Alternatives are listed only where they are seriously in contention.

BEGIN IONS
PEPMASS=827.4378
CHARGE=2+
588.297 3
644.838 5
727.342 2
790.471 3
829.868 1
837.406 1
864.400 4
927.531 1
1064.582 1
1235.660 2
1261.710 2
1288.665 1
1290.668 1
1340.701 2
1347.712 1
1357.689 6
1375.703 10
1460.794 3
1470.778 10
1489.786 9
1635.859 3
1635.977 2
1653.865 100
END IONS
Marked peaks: 1653.87 = precursor | 1470.78 = b12-18 | 1375.70 = b11 | 1357.69 = b11-18 | 644.84 = b10^2 | 864.40 = b7 | 790.47 = y6 | 588.30 = b9^2 | 727.34 = b6 | 1340.70 = y10 | 1288.67 = b10 | 1064.58 = y8 | 1347.71 = a11 | 927.53 = y7
Shortlist:
1. ALEEFHHPK(+86.04)LSLF	0.90
Modifications: hydroxyisobutyrylation on K9; Molecular formula: C79H116N18O21; Precursor error: +2.9 ppm; Cleavages seen: 7 of 12; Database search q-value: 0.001; Source protein: Hydroxylysine kinase (Hykk, Q5U5V2); Protein positions: 160-172; Protein's organism: Mus musculus; Stretches of unproven order: A1-E3, E4-F5, P8-K9, L12-F13

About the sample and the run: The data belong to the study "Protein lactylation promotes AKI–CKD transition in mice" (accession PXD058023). The specimen is from Mus musculus. Conditions of this sample: material: kidney. Enzyme used for proteolysis: trypsin. Mass spectrometer: timsTOF Pro. Note that fragments of known charge are reported as if singly charged.